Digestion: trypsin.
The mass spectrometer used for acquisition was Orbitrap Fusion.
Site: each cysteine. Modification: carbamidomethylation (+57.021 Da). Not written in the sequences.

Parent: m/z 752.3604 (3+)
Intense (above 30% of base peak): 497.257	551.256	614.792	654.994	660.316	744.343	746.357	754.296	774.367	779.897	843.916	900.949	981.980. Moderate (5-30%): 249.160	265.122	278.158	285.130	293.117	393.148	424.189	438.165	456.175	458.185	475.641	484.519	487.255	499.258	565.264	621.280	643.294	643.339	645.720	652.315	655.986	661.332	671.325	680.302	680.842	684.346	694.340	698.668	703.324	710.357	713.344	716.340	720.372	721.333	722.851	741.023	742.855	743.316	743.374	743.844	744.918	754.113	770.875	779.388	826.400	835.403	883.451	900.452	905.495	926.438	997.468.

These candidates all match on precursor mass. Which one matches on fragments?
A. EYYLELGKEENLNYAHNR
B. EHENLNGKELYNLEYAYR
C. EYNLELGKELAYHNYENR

A, that is, EYYLELGKEENLNYAHNR. Matched ions (b and y): 11 for A, 1 for B and 2 for C.

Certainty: very strong
Labelled peaks:
843.916	y14++
497.257	y4
654.994	y16+++
660.316	y5
746.357	p-H2O+++
774.367	y6
981.980	y16++
551.256	b4-H2O
779.388	y13++
293.117	b2
456.175	b3
680.302	b5-H2O
900.452	y15++
722.851	y12++
835.403	y14-NH3++
621.280	y10-H2O++
694.340	y11++
265.122	a2
770.875	y13-NH3++
643.294	y5-NH3
438.165	b3-H2O